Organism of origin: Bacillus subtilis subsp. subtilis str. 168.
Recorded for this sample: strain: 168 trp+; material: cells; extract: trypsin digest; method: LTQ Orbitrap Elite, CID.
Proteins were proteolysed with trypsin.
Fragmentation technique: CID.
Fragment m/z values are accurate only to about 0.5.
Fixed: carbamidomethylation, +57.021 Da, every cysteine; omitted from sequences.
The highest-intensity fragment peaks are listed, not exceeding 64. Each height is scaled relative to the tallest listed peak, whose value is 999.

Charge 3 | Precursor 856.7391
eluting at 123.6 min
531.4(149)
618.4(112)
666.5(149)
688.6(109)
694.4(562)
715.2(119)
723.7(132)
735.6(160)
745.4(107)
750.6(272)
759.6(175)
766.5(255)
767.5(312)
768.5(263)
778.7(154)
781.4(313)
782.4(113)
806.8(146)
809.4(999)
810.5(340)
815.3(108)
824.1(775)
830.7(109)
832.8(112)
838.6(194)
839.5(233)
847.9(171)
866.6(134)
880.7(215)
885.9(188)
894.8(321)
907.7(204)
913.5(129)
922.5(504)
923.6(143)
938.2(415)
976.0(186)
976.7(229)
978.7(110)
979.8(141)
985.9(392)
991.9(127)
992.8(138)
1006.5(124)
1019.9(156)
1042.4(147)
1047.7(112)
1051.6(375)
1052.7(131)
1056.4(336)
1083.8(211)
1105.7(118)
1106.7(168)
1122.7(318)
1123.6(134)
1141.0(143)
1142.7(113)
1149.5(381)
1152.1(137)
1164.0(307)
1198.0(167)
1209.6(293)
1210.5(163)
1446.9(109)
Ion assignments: y4 at 531.4, b5 or y10^2 at 618.4, y5 at 694.4, b13-H2O^2 at 750.6, b13^2 at 759.6, b6 at 781.4, b6 iso1 at 782.4, y6 at 809.4, y6 iso1 at 810.5, b14^2 at 824.1, b15^2 at 880.7, y15^2 at 894.8, y7 at 922.5, y7 iso1 at 923.6, b16^2 at 938.2, y16^2 at 976.0, b8 at 1006.5, y8 at 1051.6, y8 iso1 at 1052.7, y17^2 at 1056.4, b18^2 at 1083.8, y9 at 1122.7, y9 iso1 at 1123.6, b19^2 at 1141.0, y18^2 at 1149.5
Likeliest peptide: DGVWCYPKPETIAELDYQDLR, probability 0.99
Elemental formula: C115H170N28O37S; Calculated monoisotopic mass: 2567.2002 Da; Precursor mass error: -1.9 ppm; Explained intensity: 54%; Cleavages seen: 13 of 20; Protein: Putative DNA-3-methyladenine glycosylase YfjP (yfjP, O31544); Location: 152-172; Species: Bacillus subtilis; Order taken from the database: D1-V3, P7-K8, P9-I12, L20-R21